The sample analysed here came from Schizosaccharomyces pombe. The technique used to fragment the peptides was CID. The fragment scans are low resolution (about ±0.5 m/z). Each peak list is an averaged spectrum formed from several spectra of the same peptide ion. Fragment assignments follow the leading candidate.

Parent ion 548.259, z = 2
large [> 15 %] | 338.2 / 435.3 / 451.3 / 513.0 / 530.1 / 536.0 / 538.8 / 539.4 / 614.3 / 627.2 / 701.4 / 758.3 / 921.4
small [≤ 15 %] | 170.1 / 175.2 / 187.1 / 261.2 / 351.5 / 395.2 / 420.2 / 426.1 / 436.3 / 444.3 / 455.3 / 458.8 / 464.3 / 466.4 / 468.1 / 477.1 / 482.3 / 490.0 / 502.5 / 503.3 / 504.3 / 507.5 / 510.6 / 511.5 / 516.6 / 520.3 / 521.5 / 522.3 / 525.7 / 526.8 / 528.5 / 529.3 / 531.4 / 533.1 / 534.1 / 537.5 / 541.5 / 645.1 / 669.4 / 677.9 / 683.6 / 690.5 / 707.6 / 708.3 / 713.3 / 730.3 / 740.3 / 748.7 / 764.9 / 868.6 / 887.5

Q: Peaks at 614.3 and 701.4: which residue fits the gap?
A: Gap 87.1: serine (S), residue mass 87.0.

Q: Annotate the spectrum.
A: {"175.2": "y(1) +R", "338.2": "y(2) +Y", "451.3": "y(3) +I", "614.3": "y(4) +Y", "701.4": "y(5) +S", "887.5": "y(7) +GE", "444.3": "y(7)^2", "395.2": "b(4)", "482.3": "b(5) +S", "758.3": "b(7) +YI", "921.4": "b(8) +Y", "435.3": "y(7)-18^2", "627.2": "b(6)-18", "740.3": "b(7)-18", "539.4": "precursor-18^2"}

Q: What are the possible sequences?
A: Q[Gln->pyro-Glu]PGESYIYR - high, 99%

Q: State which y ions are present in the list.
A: y1, y2, y3, y4, y5 and y7.

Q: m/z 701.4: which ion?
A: m/z 701.4 = y(5); the last 5 residues (SYIYR), charge 1+.